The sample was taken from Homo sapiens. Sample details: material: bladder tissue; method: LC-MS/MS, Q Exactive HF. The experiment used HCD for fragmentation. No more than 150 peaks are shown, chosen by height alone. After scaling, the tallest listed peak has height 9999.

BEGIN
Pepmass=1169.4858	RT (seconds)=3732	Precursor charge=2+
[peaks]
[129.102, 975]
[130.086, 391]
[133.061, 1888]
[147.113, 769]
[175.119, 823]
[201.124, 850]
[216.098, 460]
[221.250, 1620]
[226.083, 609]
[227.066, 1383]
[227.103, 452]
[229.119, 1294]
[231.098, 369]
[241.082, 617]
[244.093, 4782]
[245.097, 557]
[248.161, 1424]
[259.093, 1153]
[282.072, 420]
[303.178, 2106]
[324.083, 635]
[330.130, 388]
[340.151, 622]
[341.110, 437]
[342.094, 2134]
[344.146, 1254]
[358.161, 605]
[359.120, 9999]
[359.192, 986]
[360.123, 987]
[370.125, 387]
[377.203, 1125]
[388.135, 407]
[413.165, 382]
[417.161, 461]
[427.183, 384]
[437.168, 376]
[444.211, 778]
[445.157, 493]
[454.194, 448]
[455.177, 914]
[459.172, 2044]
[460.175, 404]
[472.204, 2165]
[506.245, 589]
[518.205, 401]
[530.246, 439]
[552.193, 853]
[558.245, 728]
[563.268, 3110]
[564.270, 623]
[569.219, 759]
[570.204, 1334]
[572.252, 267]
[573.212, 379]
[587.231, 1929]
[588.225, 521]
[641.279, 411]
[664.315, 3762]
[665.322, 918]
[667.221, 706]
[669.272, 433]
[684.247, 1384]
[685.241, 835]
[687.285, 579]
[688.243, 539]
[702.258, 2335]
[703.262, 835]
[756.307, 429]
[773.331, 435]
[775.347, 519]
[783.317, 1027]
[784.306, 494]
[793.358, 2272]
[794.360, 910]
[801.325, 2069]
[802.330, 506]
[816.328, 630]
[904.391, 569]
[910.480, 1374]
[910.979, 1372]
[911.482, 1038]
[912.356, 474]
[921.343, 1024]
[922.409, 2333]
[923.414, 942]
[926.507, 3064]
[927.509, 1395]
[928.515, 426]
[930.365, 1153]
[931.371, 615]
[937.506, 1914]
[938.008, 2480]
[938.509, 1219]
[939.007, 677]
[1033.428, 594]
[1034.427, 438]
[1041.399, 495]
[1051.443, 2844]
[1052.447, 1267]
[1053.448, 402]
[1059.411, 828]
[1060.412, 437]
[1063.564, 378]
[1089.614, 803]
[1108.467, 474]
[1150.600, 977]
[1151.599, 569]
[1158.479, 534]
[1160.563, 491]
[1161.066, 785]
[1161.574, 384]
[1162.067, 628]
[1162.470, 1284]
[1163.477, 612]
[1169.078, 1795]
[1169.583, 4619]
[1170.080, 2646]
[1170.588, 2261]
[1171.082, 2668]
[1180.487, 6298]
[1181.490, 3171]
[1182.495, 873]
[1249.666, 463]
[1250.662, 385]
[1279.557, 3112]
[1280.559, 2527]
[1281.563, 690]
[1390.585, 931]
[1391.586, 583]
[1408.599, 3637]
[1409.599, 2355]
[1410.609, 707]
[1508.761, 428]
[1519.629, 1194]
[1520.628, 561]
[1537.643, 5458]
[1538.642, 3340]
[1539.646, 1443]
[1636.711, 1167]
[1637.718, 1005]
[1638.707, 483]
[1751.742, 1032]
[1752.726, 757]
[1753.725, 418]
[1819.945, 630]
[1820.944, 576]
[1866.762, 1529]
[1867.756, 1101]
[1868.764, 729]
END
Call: DQDLDDVEEVEEEETGEETK, probability 99%
Error: +2.9 ppm; Share of listed intensity explained: 69%; From protein: Nucleosome assembly protein 1-like 1 (NAP1L1, P55209); Protein positions: 13-32; Order not shown by the fragments: D1-Q2
Fragment assignments: y1+ 147.113 | y2+ 248.161 | y3+ 377.203 | y4+ 506.245 | y5+ 563.268 | y6+ 664.315 | y7+ 793.358 | y8+ 922.409 | y9+ 1051.443 | y10+ 1180.487 | y11+ 1279.557 | y12+ 1408.599 | y13+ 1537.643 | y14+ 1636.711 | y15+ 1751.742 | y16+ 1866.762 | b2+ 244.093 | b3+ 359.120 | b4+ 472.204 | b5+ 587.231 | b6+ 702.258 | b7+ 801.325 | b8+ 930.365 | b9+ 1059.411 | b10+ 1158.479 | y1-H2O+ 129.102 | y1-NH3+ 130.086 | y3-H2O+ 359.192 | y7-H2O+ 775.347 | y8-H2O+ 904.391 | y9-H2O+ 1033.428 | y10-H2O+ 1162.470 | y12-H2O+ 1390.585 | y13-H2O+ 1519.629 | b2-H2O+ 226.083 | b2-NH3+ 227.066 | b3-H2O+ 341.110 | b3-NH3+ 342.094 | b4-H2O+ 454.194 | b4-NH3+ 455.177 | b5-H2O+ 569.219 | b5-NH3+ 570.204 | b6-H2O+ 684.247 | b7-H2O+ 783.317 | b7-NH3+ 784.306 | b8-H2O+ 912.356 | b9-H2O+ 1041.399 | a2+ 216.098 | a4+ 444.211 | a7+ 773.331 | internal DL-CO 201.124 | internal DL 229.119 | internal ET 231.098 | internal EE-H2O 241.082 | internal EE 259.093 | internal DDV 330.130 | internal VEE-H2O 340.151 | internal DLD 344.146 | internal VEE 358.161 | internal EEE-H2O 370.125 | internal EEE 388.135 | internal EETG 417.161 | internal DLDD 459.172 | b2+ iso1 245.097 | b3+ iso1 360.123 | internal DLDD iso1 460.175 | y5+ iso1 564.270 | y6+ iso1 665.322 | b6+ iso1 703.262 | y7+ iso1 794.360 | b7+ iso1 802.330 | y8+ iso1 923.414 | b8+ iso1 931.371 | y9-H2O+ iso1 1034.427 | y9+ iso1 1052.447 | y9+ iso2 1053.448 | b9+ iso1 1060.412 | y10-H2O+ iso1 1163.477 | y10+ iso1 1181.490 | y10+ iso2 1182.495 | y11+ iso1 1280.559 | y11+ iso2 1281.563 | y12-H2O+ iso1 1391.586 | y12+ iso1 1409.599 | y12+ iso2 1410.609 | y13-H2O+ iso1 1520.628 | y13+ iso1 1538.642 | y13+ iso2 1539.646 | y14+ iso1 1637.718 | y14+ iso2 1638.707 | y16+ iso1 1867.756 | y16+ iso2 1868.764